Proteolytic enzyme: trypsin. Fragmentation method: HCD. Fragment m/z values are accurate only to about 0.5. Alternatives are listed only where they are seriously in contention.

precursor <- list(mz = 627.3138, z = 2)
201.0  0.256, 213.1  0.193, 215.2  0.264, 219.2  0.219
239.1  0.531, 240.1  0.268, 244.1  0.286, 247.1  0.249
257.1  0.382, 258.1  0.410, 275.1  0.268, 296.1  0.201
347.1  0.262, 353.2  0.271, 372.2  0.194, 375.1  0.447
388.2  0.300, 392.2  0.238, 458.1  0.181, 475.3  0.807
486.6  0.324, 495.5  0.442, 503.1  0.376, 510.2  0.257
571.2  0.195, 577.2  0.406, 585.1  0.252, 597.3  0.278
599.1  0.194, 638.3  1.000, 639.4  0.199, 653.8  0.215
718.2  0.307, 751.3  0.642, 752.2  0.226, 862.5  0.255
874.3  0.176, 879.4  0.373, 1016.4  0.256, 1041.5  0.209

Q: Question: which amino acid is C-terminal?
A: It is lysine (K).

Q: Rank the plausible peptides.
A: MDQQIYSLQK
Est. probability: 99%

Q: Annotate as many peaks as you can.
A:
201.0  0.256 [?], 213.1  0.193 [?], 215.2  0.264 [?], 219.2  0.219 [a2]
239.1  0.531 [?], 240.1  0.268 [?], 244.1  0.286 [?], 247.1  0.249 [b2]
257.1  0.382 [y2-H2O], 258.1  0.410 [y2-NH3], 275.1  0.268 [y2], 296.1  0.201 [?]
347.1  0.262 [a3], 353.2  0.271 [?], 372.2  0.194 [?], 375.1  0.447 [b3]
388.2  0.300 [y3], 392.2  0.238 [?], 458.1  0.181 [?], 475.3  0.807 [y4]
486.6  0.324 [?], 495.5  0.442 [?], 503.1  0.376 [b4], 510.2  0.257 [?]
571.2  0.195 [?], 577.2  0.406 [?], 585.1  0.252 [?], 597.3  0.278 [?]
599.1  0.194 [b5-NH3], 638.3  1.000 [y5], 639.4  0.199 [y5 13C], 653.8  0.215 [?]
718.2  0.307 [?], 751.3  0.642 [y6], 752.2  0.226 [y6 13C], 862.5  0.255 [y7-NH3]
874.3  0.176 [?], 879.4  0.373 [y7], 1016.4  0.256 [?], 1041.5  0.209 [?]

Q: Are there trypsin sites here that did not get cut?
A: Count: 0.

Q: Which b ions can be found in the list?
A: b2, b3 and b4.